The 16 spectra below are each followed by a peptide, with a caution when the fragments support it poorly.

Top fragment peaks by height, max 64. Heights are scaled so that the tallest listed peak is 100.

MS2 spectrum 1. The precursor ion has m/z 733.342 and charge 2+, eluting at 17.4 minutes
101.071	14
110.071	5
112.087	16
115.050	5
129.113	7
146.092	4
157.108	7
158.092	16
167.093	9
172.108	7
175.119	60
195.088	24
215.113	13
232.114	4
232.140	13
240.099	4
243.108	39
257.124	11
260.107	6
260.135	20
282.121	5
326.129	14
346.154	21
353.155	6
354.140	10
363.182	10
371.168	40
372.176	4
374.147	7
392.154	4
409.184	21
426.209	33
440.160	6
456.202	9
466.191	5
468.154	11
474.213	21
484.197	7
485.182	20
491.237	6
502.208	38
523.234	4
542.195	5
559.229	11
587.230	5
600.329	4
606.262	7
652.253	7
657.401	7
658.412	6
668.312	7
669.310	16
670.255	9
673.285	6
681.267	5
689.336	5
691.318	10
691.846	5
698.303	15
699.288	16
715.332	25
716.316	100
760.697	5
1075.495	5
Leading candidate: unknown

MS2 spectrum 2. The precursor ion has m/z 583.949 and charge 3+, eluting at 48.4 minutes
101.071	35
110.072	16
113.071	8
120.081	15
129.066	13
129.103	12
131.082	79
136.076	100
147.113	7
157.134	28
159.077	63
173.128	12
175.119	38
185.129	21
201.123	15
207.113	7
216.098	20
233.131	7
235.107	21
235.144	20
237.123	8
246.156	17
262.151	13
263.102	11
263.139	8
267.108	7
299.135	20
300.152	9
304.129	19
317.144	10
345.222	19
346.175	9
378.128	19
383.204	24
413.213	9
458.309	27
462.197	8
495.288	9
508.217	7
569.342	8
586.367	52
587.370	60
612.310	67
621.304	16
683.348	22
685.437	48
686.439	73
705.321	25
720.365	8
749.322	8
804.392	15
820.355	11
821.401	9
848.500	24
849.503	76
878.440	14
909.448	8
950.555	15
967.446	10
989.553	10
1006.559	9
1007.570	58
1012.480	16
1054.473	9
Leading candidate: none found

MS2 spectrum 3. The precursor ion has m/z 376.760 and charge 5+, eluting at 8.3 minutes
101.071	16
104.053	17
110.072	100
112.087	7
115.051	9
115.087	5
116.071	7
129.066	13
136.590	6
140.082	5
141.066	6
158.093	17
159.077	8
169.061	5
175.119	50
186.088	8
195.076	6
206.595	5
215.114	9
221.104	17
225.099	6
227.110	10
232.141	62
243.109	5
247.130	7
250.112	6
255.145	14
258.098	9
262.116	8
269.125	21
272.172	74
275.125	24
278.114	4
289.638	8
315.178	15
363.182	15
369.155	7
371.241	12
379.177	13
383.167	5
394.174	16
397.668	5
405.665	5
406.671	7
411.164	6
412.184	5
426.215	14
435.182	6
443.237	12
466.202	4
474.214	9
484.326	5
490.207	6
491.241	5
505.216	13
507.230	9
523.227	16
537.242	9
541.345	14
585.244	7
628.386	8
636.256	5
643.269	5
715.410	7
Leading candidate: unidentified

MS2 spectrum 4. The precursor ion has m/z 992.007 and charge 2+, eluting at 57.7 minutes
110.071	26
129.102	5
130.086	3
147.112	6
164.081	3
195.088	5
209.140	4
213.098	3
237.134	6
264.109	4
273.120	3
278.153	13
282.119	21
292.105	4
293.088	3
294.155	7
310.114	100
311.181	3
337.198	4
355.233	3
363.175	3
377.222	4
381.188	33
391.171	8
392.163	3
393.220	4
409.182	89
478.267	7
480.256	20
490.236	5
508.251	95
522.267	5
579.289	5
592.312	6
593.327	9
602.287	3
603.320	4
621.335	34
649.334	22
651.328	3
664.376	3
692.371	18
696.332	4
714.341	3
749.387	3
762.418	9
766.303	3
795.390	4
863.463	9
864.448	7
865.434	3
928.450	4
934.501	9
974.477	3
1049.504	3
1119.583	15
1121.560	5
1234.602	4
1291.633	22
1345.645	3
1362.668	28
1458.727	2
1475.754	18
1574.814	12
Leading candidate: unidentified

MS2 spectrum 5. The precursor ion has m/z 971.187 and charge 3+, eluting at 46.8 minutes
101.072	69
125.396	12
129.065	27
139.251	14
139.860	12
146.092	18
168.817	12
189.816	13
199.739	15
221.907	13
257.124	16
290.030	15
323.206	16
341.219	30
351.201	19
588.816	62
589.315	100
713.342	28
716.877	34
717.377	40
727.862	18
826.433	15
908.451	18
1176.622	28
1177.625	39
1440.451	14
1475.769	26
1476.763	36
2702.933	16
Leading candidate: unknown

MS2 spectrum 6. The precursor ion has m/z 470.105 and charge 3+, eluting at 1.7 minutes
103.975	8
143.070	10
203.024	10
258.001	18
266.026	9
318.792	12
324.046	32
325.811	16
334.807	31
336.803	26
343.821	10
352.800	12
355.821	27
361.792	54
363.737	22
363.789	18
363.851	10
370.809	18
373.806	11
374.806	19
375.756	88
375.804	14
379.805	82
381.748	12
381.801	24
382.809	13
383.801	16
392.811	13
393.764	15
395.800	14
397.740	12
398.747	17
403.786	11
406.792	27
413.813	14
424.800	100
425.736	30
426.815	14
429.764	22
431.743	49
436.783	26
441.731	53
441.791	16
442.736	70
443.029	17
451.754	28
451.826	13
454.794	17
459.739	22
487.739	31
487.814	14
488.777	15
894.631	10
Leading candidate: unknown

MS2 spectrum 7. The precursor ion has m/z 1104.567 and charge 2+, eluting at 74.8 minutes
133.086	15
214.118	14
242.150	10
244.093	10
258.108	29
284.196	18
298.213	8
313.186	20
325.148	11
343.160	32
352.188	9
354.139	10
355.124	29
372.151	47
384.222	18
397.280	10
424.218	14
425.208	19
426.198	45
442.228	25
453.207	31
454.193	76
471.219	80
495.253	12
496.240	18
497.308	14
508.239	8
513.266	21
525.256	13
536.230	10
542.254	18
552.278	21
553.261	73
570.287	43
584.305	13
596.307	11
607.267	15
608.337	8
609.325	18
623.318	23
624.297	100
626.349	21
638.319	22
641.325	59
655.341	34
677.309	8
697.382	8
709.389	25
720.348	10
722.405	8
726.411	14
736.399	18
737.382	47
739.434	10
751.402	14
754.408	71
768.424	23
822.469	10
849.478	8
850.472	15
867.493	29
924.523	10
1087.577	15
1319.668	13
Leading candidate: DAYDVLIVGSGPAGAAAAIYSAR (confidence 45%); other (confidence 55%)
Assignments:
133.086	15	?
214.118	14	?
242.150	10	?
244.093	10	?
258.108	29	?
284.196	18	?
298.213	8	?
313.186	20	?
325.148	11	?
343.160	32	?
352.188	9	?
354.139	10	?
355.124	29	?
372.151	47	?
384.222	18	?
397.280	10	?
424.218	14	?
425.208	19	?
426.198	45	?
442.228	25	?
453.207	31	?
454.193	76	?
471.219	80	?
495.253	12	?
496.240	18	?
497.308	14	?
508.239	8	?
513.266	21	?
525.256	13	?
536.230	10	?
542.254	18	?
552.278	21	?
553.261	73	?
570.287	43	?
584.305	13	?
596.307	11	?
607.267	15	?
608.337	8	?
609.325	18	y5+
623.318	23	y14-NH3++
624.297	100	?
626.349	21	?
638.319	22	?
641.325	59	?
655.341	34	?
677.309	8	b6+
697.382	8	?
709.389	25	?
720.348	10	?
722.405	8	?
726.411	14	?
736.399	18	?
737.382	47	?
739.434	10	?
751.402	14	y7+
754.408	71	?
768.424	23	?
822.469	10	?
849.478	8	?
850.472	15	?
867.493	29	?
924.523	10	?
1087.577	15	?
1319.668	13	y15+

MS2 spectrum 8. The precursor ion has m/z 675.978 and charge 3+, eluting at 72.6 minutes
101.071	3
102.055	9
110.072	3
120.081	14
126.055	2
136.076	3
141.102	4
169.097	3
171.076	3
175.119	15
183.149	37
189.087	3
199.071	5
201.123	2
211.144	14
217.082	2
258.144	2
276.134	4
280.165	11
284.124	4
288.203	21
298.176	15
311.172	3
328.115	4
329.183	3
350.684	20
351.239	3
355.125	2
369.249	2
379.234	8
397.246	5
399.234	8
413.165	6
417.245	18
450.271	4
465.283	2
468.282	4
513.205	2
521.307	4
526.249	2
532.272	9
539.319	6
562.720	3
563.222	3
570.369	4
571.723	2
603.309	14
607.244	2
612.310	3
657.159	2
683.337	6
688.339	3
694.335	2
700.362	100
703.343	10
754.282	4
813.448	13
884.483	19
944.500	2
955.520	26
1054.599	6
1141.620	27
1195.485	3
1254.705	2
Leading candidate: unknown

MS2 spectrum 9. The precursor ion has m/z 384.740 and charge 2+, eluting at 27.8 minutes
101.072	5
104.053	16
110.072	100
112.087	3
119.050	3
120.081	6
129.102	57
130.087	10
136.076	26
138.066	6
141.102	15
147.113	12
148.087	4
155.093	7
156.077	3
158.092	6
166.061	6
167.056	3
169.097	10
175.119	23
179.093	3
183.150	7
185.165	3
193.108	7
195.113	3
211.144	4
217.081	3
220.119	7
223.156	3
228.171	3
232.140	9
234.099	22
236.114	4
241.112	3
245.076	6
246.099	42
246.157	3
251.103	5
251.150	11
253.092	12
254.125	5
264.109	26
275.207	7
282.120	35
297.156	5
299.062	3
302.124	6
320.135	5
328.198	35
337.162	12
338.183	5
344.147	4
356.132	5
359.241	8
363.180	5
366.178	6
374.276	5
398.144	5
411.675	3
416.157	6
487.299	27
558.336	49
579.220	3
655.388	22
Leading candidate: LPAQIAR (confidence 90%)
Monoisotopic mass: 767.4654 Da
Assignments:
101.072	5	Q immonium
104.053	16	?
110.072	100	?
112.087	3	R-NH3 immonium
119.050	3	?
120.081	6	?
129.102	57	?
130.087	10	?
136.076	26	?
138.066	6	?
141.102	15	?
147.113	12	?
148.087	4	?
155.093	7	?
156.077	3	?
158.092	6	y1-NH3+
166.061	6	?
167.056	3	?
169.097	10	?
175.119	23	y1+
179.093	3	?
183.150	7	a2+
185.165	3	?
193.108	7	?
195.113	3	?
211.144	4	b2+
217.081	3	?
220.119	7	?
223.156	3	?
228.171	3	?
232.140	9	?
234.099	22	?
236.114	4	?
241.112	3	?
245.076	6	?
246.099	42	?
246.157	3	y2+
251.103	5	?
251.150	11	?
253.092	12	?
254.125	5	?
264.109	26	?
275.207	7	?
282.120	35	?
297.156	5	internal-PAQ
299.062	3	?
302.124	6	?
320.135	5	?
328.198	35	y6++
337.162	12	?
338.183	5	?
344.147	4	?
356.132	5	?
359.241	8	y3+
363.180	5	?
366.178	6	?
374.276	5	?
398.144	5	?
411.675	3	?
416.157	6	?
487.299	27	y4+
558.336	49	y5+
579.220	3	?
655.388	22	y6+

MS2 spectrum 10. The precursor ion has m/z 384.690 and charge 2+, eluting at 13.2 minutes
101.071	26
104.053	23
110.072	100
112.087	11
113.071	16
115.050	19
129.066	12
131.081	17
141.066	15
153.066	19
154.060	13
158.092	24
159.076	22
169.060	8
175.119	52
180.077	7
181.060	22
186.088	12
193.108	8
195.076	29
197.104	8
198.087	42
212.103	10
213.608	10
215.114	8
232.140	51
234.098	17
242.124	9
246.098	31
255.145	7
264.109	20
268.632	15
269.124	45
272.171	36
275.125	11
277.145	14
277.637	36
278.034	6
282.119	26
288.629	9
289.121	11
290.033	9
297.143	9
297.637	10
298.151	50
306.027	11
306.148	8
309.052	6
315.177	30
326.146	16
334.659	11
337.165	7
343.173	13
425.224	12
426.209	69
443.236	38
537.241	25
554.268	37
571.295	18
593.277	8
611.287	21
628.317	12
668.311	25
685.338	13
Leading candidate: unassigned

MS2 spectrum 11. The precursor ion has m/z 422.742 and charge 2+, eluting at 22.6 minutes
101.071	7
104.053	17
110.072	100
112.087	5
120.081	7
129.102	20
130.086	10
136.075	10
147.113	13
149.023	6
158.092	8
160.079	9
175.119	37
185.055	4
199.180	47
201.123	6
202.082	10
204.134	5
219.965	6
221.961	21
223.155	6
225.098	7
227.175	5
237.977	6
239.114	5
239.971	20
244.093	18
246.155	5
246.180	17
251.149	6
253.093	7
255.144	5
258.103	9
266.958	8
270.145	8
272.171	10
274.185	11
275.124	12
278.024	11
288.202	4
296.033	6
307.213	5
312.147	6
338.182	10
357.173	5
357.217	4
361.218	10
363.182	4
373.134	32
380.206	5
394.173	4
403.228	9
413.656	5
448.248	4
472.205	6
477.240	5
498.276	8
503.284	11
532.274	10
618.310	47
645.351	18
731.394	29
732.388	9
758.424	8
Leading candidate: IIDQEVK (confidence 85%); other (confidence 15%)
Monoisotopic mass: 843.4702 Da
Assignments:
101.071	7	Q immonium
104.053	17	?
110.072	100	?
112.087	5	?
120.081	7	?
129.102	20	y1-H2O+
130.086	10	y1-NH3+
136.075	10	?
147.113	13	y1+
149.023	6	?
158.092	8	?
160.079	9	?
175.119	37	?
185.055	4	?
199.180	47	a2+
201.123	6	?
202.082	10	?
204.134	5	?
219.965	6	?
221.961	21	?
223.155	6	?
225.098	7	?
227.175	5	b2+
237.977	6	?
239.114	5	?
239.971	20	?
244.093	18	?
246.155	5	?
246.180	17	y2+
251.149	6	?
253.093	7	?
255.144	5	?
258.103	9	?
266.958	8	?
270.145	8	?
272.171	10	?
274.185	11	?
275.124	12	?
278.024	11	?
288.202	4	?
296.033	6	?
307.213	5	?
312.147	6	?
338.182	10	?
357.173	5	?
357.217	4	y3-H2O+
361.218	10	?
363.182	4	?
373.134	32	internal-DQE
380.206	5	?
394.173	4	?
403.228	9	?
413.656	5	?
448.248	4	?
472.205	6	internal-DQEV
477.240	5	?
498.276	8	?
503.284	11	y4+
532.274	10	?
618.310	47	y5+
645.351	18	?
731.394	29	y6+
732.388	9	?
758.424	8	?

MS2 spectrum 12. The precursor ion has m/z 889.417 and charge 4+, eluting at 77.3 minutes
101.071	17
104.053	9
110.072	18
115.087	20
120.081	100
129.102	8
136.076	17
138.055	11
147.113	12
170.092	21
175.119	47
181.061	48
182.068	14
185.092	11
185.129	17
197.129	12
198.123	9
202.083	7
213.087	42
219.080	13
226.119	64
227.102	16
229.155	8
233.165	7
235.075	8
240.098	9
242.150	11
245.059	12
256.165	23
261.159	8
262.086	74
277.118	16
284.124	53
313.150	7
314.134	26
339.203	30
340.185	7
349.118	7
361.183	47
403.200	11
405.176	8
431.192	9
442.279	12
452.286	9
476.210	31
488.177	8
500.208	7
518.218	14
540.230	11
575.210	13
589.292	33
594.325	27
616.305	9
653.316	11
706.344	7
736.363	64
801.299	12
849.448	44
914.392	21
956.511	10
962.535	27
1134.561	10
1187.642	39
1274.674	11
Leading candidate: NM(ox)PESPEIFEQAM(ox)SNLPDAFSPQLLFLDADR (confidence 90%)
Monoisotopic mass: 3553.6381 Da
Assignments:
101.071	17	Q immonium
104.053	9	M immonium
110.072	18	?
115.087	20	?
120.081	100	F immonium
129.102	8	?
136.076	17	?
138.055	11	?
147.113	12	?
170.092	21	?
175.119	47	y1+
181.061	48	?
182.068	14	?
185.092	11	internal-SP
185.129	17	?
197.129	12	?
198.123	9	internal-PQ-CO
202.083	7	internal-SN
213.087	42	internal-PD
219.080	13	internal-AM(ox)
226.119	64	internal-PQ
227.102	16	internal-PE
229.155	8	?
233.165	7	internal-IF-CO
235.075	8	internal-M(ox)S
240.098	9	?
242.150	11	internal-QL
245.059	12	b2-NH3+
256.165	23	?
261.159	8	internal-IF
262.086	74	b2+
277.118	16	internal-FE
284.124	53	internal-PDA
313.150	7	internal-SPQ
314.134	26	internal-PES
339.203	30	internal-PQL
340.185	7	internal-PEI
349.118	7	internal-M(ox)SN
361.183	47	y3+
403.200	11	internal-AFSP
405.176	8	internal-FEQ
431.192	9	internal-PDAF
442.279	12	?
452.286	9	internal-PQLL
476.210	31	y4+
488.177	8	b4+
500.208	7	?
518.218	14	?
540.230	11	internal-PESPE
575.210	13	b5+
589.292	33	y5+
594.325	27	y10++
616.305	9	?
653.316	11	internal-PESPEI
706.344	7	?
736.363	64	y6+
801.299	12	?
849.448	44	y7+
914.392	21	b8+
956.511	10	?
962.535	27	y8+
1134.561	10	?
1187.642	39	y10+
1274.674	11	y11+

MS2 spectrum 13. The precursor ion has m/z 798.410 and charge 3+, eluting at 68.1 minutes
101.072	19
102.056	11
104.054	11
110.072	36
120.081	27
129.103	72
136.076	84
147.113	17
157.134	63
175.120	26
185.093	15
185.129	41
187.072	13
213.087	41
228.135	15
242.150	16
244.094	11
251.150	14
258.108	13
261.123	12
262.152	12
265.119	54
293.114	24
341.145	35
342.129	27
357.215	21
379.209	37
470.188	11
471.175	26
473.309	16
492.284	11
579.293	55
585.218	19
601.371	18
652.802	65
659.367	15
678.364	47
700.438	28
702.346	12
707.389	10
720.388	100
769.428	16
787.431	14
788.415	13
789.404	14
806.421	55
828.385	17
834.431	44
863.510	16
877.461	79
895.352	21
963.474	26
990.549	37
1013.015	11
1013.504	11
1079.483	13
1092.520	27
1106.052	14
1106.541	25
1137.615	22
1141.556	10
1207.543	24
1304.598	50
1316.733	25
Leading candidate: KLDSSKQPDQEFLAQVSMVSR (confidence 99%)
Monoisotopic mass: 2392.2057 Da
Assignments:
101.072	19	Q immonium
102.056	11	E immonium
104.054	11	M immonium
110.072	36	?
120.081	27	F immonium
129.103	72	?
136.076	84	?
147.113	17	?
157.134	63	?
175.120	26	y1+
185.093	15	?
185.129	41	?
187.072	13	?
213.087	41	?
228.135	15	?
242.150	16	?
244.094	11	?
251.150	14	?
258.108	13	?
261.123	12	?
262.152	12	y2+
265.119	54	?
293.114	24	?
341.145	35	internal-QPD
342.129	27	?
357.215	21	b3+
379.209	37	?
470.188	11	internal-PDQE
471.175	26	?
473.309	16	?
492.284	11	?
579.293	55	y5+
585.218	19	?
601.371	18	?
652.802	65	?
659.367	15	?
678.364	47	y6+
700.438	28	?
702.346	12	b12++
707.389	10	?
720.388	100	?
769.428	16	b7-H2O+
787.431	14	b7+
788.415	13	y7-H2O+
789.404	14	?
806.421	55	y7+
828.385	17	?
834.431	44	?
863.510	16	?
877.461	79	y8+
895.352	21	?
963.474	26	?
990.549	37	y9+
1013.015	11	?
1013.504	11	?
1079.483	13	?
1092.520	27	?
1106.052	14	?
1106.541	25	?
1137.615	22	y10+
1141.556	10	?
1207.543	24	?
1304.598	50	?
1316.733	25	?

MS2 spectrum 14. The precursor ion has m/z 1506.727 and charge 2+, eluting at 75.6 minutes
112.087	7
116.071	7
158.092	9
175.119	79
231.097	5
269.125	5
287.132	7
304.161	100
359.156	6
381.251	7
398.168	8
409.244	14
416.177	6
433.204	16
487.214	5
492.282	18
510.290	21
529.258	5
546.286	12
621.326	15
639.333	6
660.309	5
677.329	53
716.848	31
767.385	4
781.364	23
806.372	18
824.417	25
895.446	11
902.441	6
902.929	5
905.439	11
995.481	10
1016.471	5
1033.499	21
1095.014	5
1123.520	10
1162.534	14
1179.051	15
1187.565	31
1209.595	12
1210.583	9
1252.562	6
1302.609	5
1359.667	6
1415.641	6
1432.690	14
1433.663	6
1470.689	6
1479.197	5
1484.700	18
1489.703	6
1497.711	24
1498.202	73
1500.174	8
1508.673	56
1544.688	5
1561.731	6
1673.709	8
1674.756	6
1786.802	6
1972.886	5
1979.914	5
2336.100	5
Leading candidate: (pyro)-QIALTEQGAQWLEENREQVEMIEER (confidence 99%)
Monoisotopic mass: 3011.4295 Da
Assignments:
112.087	7	R-NH3 immonium
116.071	7	?
158.092	9	y1-NH3+
175.119	79	y1+
231.097	5	internal-TE
269.125	5	?
287.132	7	y2-NH3+
304.161	100	y2+
359.156	6	internal-TEQ
381.251	7	a4+
398.168	8	?
409.244	14	b4+
416.177	6	y3-NH3+
433.204	16	y3+
487.214	5	?
492.282	18	b5-H2O+
510.290	21	b5+
529.258	5	y4-NH3+
546.286	12	y4+
621.326	15	b6-H2O+
639.333	6	b6+
660.309	5	y5-NH3+
677.329	53	y5+
716.848	31	?
767.385	4	b7+
781.364	23	y12++
806.372	18	y6+
824.417	25	b8+
895.446	11	b9+
902.441	6	y14++
902.929	5	?
905.439	11	y7+
995.481	10	y15++
1016.471	5	y8-NH3+
1033.499	21	y8+
1095.014	5	y17++
1123.520	10	y18++
1162.534	14	y9+
1179.051	15	y19-NH3++
1187.565	31	y19++
1209.595	12	b11+
1210.583	9	?
1252.562	6	?
1302.609	5	y21++
1359.667	6	?
1415.641	6	y11-NH3+
1432.690	14	y11+
1433.663	6	?
1470.689	6	?
1479.197	5	?
1484.700	18	?
1489.703	6	?
1497.711	24	precursor-H2O++
1498.202	73	precursor-NH3++
1500.174	8	?
1508.673	56	?
1544.688	5	y12-NH3+
1561.731	6	y12+
1673.709	8	?
1674.756	6	?
1786.802	6	y14-NH3+
1972.886	5	y15-NH3+
1979.914	5	b17+
2336.100	5	b20+

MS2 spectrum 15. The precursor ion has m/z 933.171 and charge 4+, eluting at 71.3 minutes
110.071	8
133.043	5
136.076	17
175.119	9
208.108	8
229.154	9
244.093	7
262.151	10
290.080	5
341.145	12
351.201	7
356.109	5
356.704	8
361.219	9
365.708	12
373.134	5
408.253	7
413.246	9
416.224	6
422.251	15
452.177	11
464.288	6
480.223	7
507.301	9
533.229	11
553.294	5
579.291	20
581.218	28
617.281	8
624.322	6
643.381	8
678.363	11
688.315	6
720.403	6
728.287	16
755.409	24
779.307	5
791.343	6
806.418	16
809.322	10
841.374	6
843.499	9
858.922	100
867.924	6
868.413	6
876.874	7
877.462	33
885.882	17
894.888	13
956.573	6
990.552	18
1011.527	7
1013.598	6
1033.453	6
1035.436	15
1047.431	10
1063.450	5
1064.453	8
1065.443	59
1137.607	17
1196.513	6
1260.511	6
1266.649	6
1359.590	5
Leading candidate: HRHLVSLIGYC(cam)EENC(cam)EM(ox)ILVYDYMAHGTM(ox)R (confidence 90%)
Monoisotopic mass: 3728.6666 Da
Assignments:
110.071	8	H immonium
133.043	5	C(cam) immonium
136.076	17	Y immonium
175.119	9	y1+
208.108	8	?
229.154	9	?
244.093	7	?
262.151	10	?
290.080	5	?
341.145	12	?
351.201	7	?
356.109	5	?
356.704	8	b6-H2O++
361.219	9	?
365.708	12	b6++
373.134	5	internal-EEN
408.253	7	?
413.246	9	b7-H2O++
416.224	6	y4-CH4SO+
422.251	15	b7++
452.177	11	?
464.288	6	?
480.223	7	y4+
507.301	9	b9++
533.229	11	?
553.294	5	?
579.291	20	?
581.218	28	?
617.281	8	y5+
624.322	6	y6-CH4SO+
643.381	8	b5+
678.363	11	?
688.315	6	y6+
720.403	6	?
728.287	16	?
755.409	24	?
779.307	5	?
791.343	6	?
806.418	16	?
809.322	10	?
841.374	6	?
843.499	9	b7+
858.922	100	?
867.924	6	?
868.413	6	?
876.874	7	?
877.462	33	?
885.882	17	?
894.888	13	?
956.573	6	b8+
990.552	18	?
1011.527	7	?
1013.598	6	b9+
1033.453	6	y9-CH4SO+
1035.436	15	?
1047.431	10	?
1063.450	5	?
1064.453	8	b17-NH3++
1065.443	59	?
1137.607	17	?
1196.513	6	y10-CH4SO+
1260.511	6	y10+
1266.649	6	?
1359.590	5	y11+

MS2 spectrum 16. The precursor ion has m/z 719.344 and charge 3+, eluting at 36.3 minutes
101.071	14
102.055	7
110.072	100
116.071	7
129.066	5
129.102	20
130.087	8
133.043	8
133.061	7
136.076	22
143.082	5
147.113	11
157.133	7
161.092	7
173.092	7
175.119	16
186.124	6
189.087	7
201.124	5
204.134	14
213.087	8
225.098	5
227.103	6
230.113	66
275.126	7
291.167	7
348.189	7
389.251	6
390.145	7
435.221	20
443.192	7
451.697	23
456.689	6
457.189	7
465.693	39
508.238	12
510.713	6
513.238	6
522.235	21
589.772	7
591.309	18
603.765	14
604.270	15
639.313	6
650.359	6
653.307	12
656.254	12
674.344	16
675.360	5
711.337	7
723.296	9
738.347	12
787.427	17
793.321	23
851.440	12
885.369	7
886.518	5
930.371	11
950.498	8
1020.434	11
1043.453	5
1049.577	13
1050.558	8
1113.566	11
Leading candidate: STTNHDHHIYVLM(ox)GVSGSGK (confidence 99%)
Monoisotopic mass: 2155.0117 Da
Assignments:
101.071	14	?
102.055	7	?
110.072	100	H immonium
116.071	7	?
129.066	5	?
129.102	20	y1-H2O+
130.087	8	y1-NH3+
133.043	8	?
133.061	7	?
136.076	22	Y immonium
143.082	5	?
147.113	11	y1+
157.133	7	?
161.092	7	a2+
173.092	7	?
175.119	16	?
186.124	6	y2-H2O+
189.087	7	b2+
201.124	5	?
204.134	14	y2+
213.087	8	?
225.098	5	?
227.103	6	?
230.113	66	?
275.126	7	internal-HH
291.167	7	y3+
348.189	7	y4+
389.251	6	?
390.145	7	?
435.221	20	y5+
443.192	7	?
451.697	23	?
456.689	6	b8-H2O++
457.189	7	b8-NH3++
465.693	39	b8++
508.238	12	?
510.713	6	?
513.238	6	b9-H2O++
522.235	21	b9++
589.772	7	?
591.309	18	y7+
603.765	14	b10++
604.270	15	b10++ M+1
639.313	6	?
650.359	6	?
653.307	12	b11++
656.254	12	b6+
674.344	16	y8-CH4SO+
675.360	5	?
711.337	7	?
723.296	9	?
738.347	12	y8+
787.427	17	y9-CH4SO+
793.321	23	b7+
851.440	12	y9+
885.369	7	?
886.518	5	?
930.371	11	b8+
950.498	8	y10+
1020.434	11	?
1043.453	5	b9+
1049.577	13	?
1050.558	8	?
1113.566	11	y11+

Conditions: Digestion: trypsin. MS/MS on Q Exactive HF, fragmentation by HCD.